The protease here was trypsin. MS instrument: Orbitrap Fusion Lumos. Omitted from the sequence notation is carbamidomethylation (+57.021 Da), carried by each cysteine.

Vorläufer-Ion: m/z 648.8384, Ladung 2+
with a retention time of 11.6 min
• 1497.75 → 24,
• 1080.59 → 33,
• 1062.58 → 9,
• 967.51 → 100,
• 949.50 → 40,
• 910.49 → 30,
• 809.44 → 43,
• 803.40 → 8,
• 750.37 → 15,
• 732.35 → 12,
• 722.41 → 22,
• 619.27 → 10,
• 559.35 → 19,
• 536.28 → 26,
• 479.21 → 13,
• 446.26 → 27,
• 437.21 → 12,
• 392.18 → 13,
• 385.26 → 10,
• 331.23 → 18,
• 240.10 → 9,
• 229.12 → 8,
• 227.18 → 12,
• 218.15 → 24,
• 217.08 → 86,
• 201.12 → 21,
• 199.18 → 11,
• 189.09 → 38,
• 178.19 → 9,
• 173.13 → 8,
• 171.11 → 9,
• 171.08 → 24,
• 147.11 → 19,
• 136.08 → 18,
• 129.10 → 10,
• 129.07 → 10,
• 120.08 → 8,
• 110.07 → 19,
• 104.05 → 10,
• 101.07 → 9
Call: TDLGTSYLDIAK 0.99
Chemical formula: C57H93N13O21; Precursor error: +1.0 ppm; Explained intensity: 71%; Bonds covered: 10 of 11; Neutral mass: 1295.662 Da
Interpreted peaks:
• 1497.75 → 24 = ?,
• 1080.59 → 33 = y10,
• 1062.58 → 9 = y10-H2O,
• 967.51 → 100 = y9,
• 949.50 → 40 = y9-H2O,
• 910.49 → 30 = y8,
• 809.44 → 43 = y7,
• 803.40 → 8 = ?,
• 750.37 → 15 = ?,
• 732.35 → 12 = ?,
• 722.41 → 22 = y6,
• 619.27 → 10 = ?,
• 559.35 → 19 = y5,
• 536.28 → 26 = ?,
• 479.21 → 13 = int SYLD,
• 446.26 → 27 = y4,
• 437.21 → 12 = ?,
• 392.18 → 13 = int YLD,
• 385.26 → 10 = ?,
• 331.23 → 18 = y3,
• 240.10 → 9 = ?,
• 229.12 → 8 = int DL,
• 227.18 → 12 = ?,
• 218.15 → 24 = y2,
• 217.08 → 86 = b2,
• 201.12 → 21 = y2-NH3,
• 199.18 → 11 = ?,
• 189.09 → 38 = a2,
• 178.19 → 9 = ?,
• 173.13 → 8 = ?,
• 171.11 → 9 = int LG,
• 171.08 → 24 = ?,
• 147.11 → 19 = y1,
• 136.08 → 18 = Y immonium,
• 129.10 → 10 = y1-H2O,
• 129.07 → 10 = ?,
• 120.08 → 8 = ?,
• 110.07 → 19 = ?,
• 104.05 → 10 = ?,
• 101.07 → 9 = ?